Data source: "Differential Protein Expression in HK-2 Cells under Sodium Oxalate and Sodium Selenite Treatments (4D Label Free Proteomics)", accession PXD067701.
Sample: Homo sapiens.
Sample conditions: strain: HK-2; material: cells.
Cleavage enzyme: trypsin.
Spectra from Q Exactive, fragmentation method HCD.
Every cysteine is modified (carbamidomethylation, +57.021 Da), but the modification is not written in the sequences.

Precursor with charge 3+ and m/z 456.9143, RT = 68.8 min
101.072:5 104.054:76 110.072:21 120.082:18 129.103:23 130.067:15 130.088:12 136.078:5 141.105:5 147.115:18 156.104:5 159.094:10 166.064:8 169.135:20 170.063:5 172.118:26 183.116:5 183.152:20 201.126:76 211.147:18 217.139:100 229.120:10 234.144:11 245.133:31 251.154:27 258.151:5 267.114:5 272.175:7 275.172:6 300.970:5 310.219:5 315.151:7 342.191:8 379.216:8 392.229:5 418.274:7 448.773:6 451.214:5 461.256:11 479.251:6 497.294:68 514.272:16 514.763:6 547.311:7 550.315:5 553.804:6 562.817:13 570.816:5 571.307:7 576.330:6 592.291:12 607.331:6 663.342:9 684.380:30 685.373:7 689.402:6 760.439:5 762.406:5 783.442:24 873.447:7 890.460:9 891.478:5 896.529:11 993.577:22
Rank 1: DILHQVAMWQK - very high, 98%
Calculated mass: 1367.7020 Da
Precursor error: +13.9 ppm
Matched intensity: 36%
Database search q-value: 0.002
Protein: Large ribosomal subunit protein uL4m (MRPL4, Q9BYD3)
Species: Homo sapiens
Observed mass: 1367.721 Da
Order taken from the database: D1-I2
Peak identities:
- imm. Q, 101.072
- imm. M, 104.054
- imm. H, 110.072
- y1-H2O, 129.103
- y1-NH3, 130.088
- y1, 147.115
- imm. W, 159.094
- a2, 201.126
- b2, 229.120
- y2-NH3, 258.151
- y2, 275.172
- y3, 461.256
- y8(2+), 514.272
- y9(2+), 570.816
- y4, 592.291
- b5, 607.331
- y5, 663.342
- y6, 762.406
- y7-NH3, 873.447
- y7, 890.460